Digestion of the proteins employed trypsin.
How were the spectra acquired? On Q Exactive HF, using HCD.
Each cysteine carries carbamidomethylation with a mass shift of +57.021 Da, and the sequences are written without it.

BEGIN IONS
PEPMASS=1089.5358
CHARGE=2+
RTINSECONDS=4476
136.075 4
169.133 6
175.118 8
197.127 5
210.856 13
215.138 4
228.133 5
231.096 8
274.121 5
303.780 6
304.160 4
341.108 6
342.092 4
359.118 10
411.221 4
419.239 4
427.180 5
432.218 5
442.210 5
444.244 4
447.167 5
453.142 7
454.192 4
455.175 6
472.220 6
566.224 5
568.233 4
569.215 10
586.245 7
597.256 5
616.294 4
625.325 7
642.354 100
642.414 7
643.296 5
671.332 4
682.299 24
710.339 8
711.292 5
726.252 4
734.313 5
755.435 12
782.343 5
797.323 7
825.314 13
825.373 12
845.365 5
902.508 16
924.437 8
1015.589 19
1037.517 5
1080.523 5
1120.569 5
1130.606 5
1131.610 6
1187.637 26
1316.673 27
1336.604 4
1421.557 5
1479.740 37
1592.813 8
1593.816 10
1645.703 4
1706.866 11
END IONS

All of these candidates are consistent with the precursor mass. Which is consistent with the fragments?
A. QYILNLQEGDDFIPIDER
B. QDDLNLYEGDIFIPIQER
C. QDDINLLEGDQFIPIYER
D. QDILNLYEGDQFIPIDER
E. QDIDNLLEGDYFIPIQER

The answer is QDDLNLYEGDIFIPIQER, option B. Matches (b and y ions) = 2 for A, 15 for B, 7 for C, 2 for D and 10 for E.

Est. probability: 99%
What each peak is: 136.08 = immonium Y, 175.12 = y(1), 228.13 = internal LN, 304.16 = y(2), 341.11 = b(3)-H2O, 342.09 = b(3)-NH3, 359.12 = b(3), 432.22 = y(3), 454.19 = b(4)-H2O, 455.18 = b(4)-NH3, 568.23 = b(5)-H2O, 569.22 = b(5)-NH3, 586.25 = b(5), 625.33 = y(5)-NH3, 642.35 = y(5), 682.30 = b(6)-NH3, 755.44 = y(6), 845.37 = b(7)-NH3, 902.51 = y(7), 1015.59 = y(8), 1080.52 = precursor-H2O(2+), 1130.61 = y(9), 1131.61 = y(9) isotope, 1187.64 = y(10), 1316.67 = y(11), 1479.74 = y(12), 1592.81 = y(13), 1593.82 = y(13) isotope, 1706.87 = y(14)